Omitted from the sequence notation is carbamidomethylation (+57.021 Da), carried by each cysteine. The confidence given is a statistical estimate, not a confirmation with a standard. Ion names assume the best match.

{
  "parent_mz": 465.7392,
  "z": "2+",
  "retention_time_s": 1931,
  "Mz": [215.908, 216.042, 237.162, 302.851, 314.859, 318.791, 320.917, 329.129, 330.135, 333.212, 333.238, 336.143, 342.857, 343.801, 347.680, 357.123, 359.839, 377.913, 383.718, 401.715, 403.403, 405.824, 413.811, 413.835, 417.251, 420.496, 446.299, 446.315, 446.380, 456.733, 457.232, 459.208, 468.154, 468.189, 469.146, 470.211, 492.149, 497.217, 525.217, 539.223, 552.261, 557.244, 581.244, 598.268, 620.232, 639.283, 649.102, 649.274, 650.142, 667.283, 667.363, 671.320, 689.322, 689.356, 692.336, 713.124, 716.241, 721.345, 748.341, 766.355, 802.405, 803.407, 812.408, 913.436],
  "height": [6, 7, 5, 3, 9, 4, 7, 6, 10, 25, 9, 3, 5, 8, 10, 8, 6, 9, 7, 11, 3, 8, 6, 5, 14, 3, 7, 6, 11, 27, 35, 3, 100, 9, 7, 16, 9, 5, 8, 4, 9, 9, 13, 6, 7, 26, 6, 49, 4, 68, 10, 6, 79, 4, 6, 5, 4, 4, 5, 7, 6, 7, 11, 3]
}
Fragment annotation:
- y3 +SVK, 333.212
- y4 +L, 446.299
- y5 +Y[Phospho], 689.322
- y6 +L, 802.405
- y6(2+), 401.715
- b4, 598.268
- y5-H2O, 671.320
- b3-NH3, 468.154
- b4-NH3, 581.244
- b5-H2O, 667.283
- b6-H2O, 766.355
- precursor-H2O(2+), 456.733
- precursor-NH3(2+), 457.232
- internal-LY[Phospho], 357.123
- Imm-Y(ph), 216.042
Match: QLY[Phospho]LSVK (98%)
Molecular formula: C40H68N9O14P
Calculated mass: 929.4623 Da
Mass error: +1.6 ppm
Matched intensity: 51%
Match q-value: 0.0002
Protein match: Histone-lysine N-methyltransferase EHMT2 (EHMT2, Q96KQ7)
Location: 653-659
Measured neutral mass: 929.464 Da
Order not fixed by the main ion series: S5-K7

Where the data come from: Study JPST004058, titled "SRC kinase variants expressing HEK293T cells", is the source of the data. The material is from Homo sapiens. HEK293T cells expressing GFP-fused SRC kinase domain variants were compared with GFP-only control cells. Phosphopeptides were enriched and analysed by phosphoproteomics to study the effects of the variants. Proteins were proteolysed with trypsin.